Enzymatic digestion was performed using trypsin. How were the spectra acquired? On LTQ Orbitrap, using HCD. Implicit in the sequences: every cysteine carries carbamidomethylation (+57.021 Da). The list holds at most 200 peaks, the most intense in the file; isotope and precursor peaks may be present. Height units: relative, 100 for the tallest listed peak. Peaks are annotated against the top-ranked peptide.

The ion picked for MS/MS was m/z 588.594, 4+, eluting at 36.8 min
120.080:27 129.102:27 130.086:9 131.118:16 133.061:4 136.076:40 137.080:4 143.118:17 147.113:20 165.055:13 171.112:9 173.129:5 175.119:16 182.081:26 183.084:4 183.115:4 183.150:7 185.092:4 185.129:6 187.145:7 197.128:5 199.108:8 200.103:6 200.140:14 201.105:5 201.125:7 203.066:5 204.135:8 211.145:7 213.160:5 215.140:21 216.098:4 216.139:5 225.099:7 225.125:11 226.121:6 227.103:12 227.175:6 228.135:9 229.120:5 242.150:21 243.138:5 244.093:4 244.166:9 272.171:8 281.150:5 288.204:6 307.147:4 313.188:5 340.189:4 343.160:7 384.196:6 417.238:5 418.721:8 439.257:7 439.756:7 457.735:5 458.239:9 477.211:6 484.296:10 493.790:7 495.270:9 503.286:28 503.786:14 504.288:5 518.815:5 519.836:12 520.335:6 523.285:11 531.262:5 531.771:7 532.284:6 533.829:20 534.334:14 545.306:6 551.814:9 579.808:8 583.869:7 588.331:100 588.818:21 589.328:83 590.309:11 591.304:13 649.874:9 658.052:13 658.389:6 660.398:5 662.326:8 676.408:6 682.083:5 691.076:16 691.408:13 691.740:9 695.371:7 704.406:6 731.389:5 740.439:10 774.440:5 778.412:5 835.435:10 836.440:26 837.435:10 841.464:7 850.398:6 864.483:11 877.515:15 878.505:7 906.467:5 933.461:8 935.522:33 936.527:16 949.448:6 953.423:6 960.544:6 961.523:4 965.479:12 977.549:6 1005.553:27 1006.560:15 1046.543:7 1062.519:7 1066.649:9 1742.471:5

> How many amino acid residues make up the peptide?
Peptide length = 20 residues.

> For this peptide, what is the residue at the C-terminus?
Tyrosine (Y)

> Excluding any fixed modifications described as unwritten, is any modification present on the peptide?
Negative.

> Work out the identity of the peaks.
136.076 = imm(Y), 137.080 = imm(Y) isotope, 182.081 = y1, 183.084 = y1 isotope, 281.150 = y2, 439.257 = b7++, 439.756 = b7++ isotope, 503.286 = b8++, 503.786 = b8++ isotope, 504.288 = b8++ 2nd isotope, 551.814 = b9++, 649.874 = b11++, 658.052 = b17+++, 658.389 = b17+++ isotope, 691.076 = b18+++, 691.408 = b18+++ isotope, 691.740 = b18+++ 2nd isotope, 704.406 = y6, 740.439 = b6, 841.464 = y7, 877.515 = b7, 1005.553 = b8, 1006.560 = b8 isotope

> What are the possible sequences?
RPPIIYHQPPVIVHRPAVVY (confidence 99%)

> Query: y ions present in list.
y1, y2, y6 and y7.

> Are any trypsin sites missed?
The peptide contains none.

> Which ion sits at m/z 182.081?
m/z 182.081 represents y1, namely the last residue (Y), charge 1+.

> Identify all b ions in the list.
b6, b7, b8, b9, b11, b17 and b18.